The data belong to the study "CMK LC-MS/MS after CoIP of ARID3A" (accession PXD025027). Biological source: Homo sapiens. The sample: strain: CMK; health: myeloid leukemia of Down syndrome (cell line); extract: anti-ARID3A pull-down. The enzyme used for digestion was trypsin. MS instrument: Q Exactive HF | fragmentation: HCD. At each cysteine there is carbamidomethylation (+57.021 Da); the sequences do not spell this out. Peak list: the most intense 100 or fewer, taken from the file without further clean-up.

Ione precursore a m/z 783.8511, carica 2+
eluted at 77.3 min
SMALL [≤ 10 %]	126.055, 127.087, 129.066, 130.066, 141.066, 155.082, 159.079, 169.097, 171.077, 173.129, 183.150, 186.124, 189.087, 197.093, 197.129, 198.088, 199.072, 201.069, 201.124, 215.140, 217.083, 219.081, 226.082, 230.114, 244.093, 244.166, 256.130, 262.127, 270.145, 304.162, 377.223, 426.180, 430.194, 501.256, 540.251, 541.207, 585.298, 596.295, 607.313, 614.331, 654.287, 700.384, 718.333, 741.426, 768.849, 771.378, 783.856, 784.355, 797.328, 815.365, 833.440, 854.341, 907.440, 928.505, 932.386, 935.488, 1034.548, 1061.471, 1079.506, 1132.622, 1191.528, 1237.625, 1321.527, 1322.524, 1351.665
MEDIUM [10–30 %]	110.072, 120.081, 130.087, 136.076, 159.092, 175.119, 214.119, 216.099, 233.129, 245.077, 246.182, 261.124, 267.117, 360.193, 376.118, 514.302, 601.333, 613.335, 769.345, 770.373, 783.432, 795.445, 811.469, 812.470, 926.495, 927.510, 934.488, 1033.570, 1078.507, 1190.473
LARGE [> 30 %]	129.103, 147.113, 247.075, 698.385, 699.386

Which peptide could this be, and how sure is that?
MDEIGNHYTEMVK (firm, 99%)

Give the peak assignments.
110.072 -> imm(H); 129.103 -> y1-H2O; 130.087 -> y1-NH3; 136.076 -> imm(Y); 147.113 -> y1; 219.081 -> a2; 246.182 -> y2; 247.075 -> b2; 360.193 -> y3-NH3; 376.118 -> b3; 377.223 -> y3; 596.295 -> y10++; 607.313 -> y5; 718.333 -> y12++; 770.373 -> y6; 771.378 -> y6 13C; 783.856 -> precursor++; 784.355 -> precursor++ 13C; 797.328 -> b7; 907.440 -> y7; 1061.471 -> y9-NH3; 1078.507 -> y9; 1079.506 -> y9 13C; 1190.473 -> b10; 1321.527 -> b11; 1322.524 -> b11 13C

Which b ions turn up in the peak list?
b2, b3, b7, b10 and b11.

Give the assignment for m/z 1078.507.
Ion: y9. m/z: 1078.507. Corresponds to the last 9 residues (GNHYTEMVK), charge 1+.

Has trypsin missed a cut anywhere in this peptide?
Count: 0.

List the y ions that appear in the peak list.
y1, y2, y3, y5, y6, y7, y9, y10 and y12.